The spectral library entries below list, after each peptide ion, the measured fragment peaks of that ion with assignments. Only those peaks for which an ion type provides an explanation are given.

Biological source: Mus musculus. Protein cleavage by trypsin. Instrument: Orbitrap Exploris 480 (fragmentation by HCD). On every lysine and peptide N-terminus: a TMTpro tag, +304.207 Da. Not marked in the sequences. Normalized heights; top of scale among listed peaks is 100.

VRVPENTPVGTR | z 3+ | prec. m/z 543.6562
	1208.653 <8> <y11-NH3>
	1069.568 <20> <y10>
	970.501 <78> <y9>
	873.450 <14> <y8>
	868.529 <9> <b5-NH3>
	744.404 <34> <y7>
	726.397 <30> <y7-H2O>
	677.902 <13> <b10²⁺ isotope>
	677.400 <8> <b10²⁺>
	649.389 <14> <b9²⁺ isotope>
	648.889 <10> <b9²⁺>
	642.430 <41> <b3-NH3>
	630.361 <10> <y6>
	550.827 <26> <b7²⁺>
	535.289 <56> <y10²⁺>
	529.314 <68> <y5>
	526.777 <10> <y10-NH3²⁺>
	526.284 <14> <y10-H2O²⁺>
	512.285 <13> <y5-NH3>
	500.302 <15> <b6²⁺>
	443.282 <8> <b5²⁺>
	442.196 <6> <internal-PENT>
	432.260 <9> <y4>
	404.287 <9> <b1>
	333.191 <10> <y3>
	316.164 <15> <y3-NH3>
	305.216 <22> <tag ion>
	280.697 <25> <b2²⁺>
	259.142 <7> <y2-NH3>
	175.120 <100> <y1>
	158.093 <28> <y1-NH3>
	157.110 <11> <y1-H2O>
Probability correct: 99%

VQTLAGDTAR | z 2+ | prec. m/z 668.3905
	989.565 <12> <b7>
	932.487 <27> <y9>
	915.461 <6> <y9-NH3>
	817.515 <12> <b5>
	804.426 <14> <y8>
	787.399 <76> <y8-NH3>
	746.475 <16> <b4>
	703.377 <9> <y7>
	633.392 <22> <b3>
	590.291 <6> <y6>
	532.345 <18> <b2>
	519.255 <8> <y5>
	462.233 <5> <y4>
	404.285 <43> <b1>
	376.290 <23> <a1>
	357.178 <5> <internal-LAGD>
	347.206 <100> <y3>
	305.215 <31> <tag ion>
	246.158 <14> <y2>
	229.131 <12> <y2-NH3>
	175.120 <59> <y1>
	158.093 <11> <y1-NH3>
Probability correct: 90%

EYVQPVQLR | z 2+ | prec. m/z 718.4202
	1148.633 <12> <b7>
	1132.628 <12> <b7-NH3 isotope>
	1131.616 <10> <b7-NH3>
	1020.573 <10> <b6>
	1002.576 <59> <y8>
	992.581 <11> <a6>
	839.514 <16> <y7>
	824.453 <81> <b4>
	796.457 <11> <a4>
	740.446 <18> <y6>
	696.393 <47> <b3>
	612.386 <43> <y5>
	597.323 <47> <b2>
	595.359 <35> <y5-NH3>
	569.330 <9> <a2>
	438.274 <11> <internal-PVQL>
	434.259 <30> <b1>
	416.264 <13> <y3>
	406.263 <12> <a1>
	399.238 <11> <y3-NH3>
	325.189 <28> <internal-VQP>
	305.216 <37> <tag ion>
	288.205 <16> <y2>
	175.120 <100> <y1>
	158.093 <30> <y1-NH3>
	136.077 <20> <immonium Y>
Probability correct: 99%